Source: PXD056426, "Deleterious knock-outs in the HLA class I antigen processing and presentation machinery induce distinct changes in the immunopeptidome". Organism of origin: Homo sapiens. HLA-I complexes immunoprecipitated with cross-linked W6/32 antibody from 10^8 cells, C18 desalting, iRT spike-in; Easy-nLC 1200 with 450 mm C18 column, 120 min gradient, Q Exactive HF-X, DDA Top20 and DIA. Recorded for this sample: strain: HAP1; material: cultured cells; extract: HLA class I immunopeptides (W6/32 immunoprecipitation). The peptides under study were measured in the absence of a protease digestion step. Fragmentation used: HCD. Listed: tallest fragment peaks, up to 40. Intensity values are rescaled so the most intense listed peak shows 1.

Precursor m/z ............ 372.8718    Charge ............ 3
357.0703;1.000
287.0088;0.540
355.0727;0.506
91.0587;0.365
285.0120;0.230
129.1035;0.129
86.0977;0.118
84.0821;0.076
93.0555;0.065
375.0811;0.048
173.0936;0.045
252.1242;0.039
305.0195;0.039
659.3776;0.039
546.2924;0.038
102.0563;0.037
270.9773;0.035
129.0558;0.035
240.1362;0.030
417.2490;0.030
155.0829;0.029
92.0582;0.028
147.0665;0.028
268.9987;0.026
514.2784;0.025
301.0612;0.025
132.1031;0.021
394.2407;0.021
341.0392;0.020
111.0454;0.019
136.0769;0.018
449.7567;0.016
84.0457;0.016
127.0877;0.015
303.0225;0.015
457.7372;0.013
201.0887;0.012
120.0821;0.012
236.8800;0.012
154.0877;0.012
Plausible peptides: {"AEEKLEREL": 0.50, "AEEKLEERL": 0.35}
Observed mass: 1115.594 Da
Fragment matches for the first candidate:
357.0703;1.000 none
287.0088;0.540 none
355.0727;0.506 none
91.0587;0.365 none
285.0120;0.230 none
129.1035;0.129 none
86.0977;0.118 immonium L/I
84.0821;0.076 immonium K-NH3
93.0555;0.065 none
375.0811;0.048 none
173.0936;0.045 a2
252.1242;0.039 none
305.0195;0.039 none
659.3776;0.039 y5
546.2924;0.038 y4
102.0563;0.037 immonium E
270.9773;0.035 none
129.0558;0.035 none
240.1362;0.030 none
417.2490;0.030 y3
155.0829;0.029 none
92.0582;0.028 none
147.0665;0.028 none
268.9987;0.026 none
514.2784;0.025 y8-H2O++
301.0612;0.025 none
132.1031;0.021 y1
394.2407;0.021 y6++
341.0392;0.020 none
111.0454;0.019 none
136.0769;0.018 none
449.7567;0.016 y7-H2O++
84.0457;0.016 immonium E-H2O
127.0877;0.015 none
303.0225;0.015 none
457.7372;0.013 none
201.0887;0.012 b2
120.0821;0.012 none
236.8800;0.012 none
154.0877;0.012 none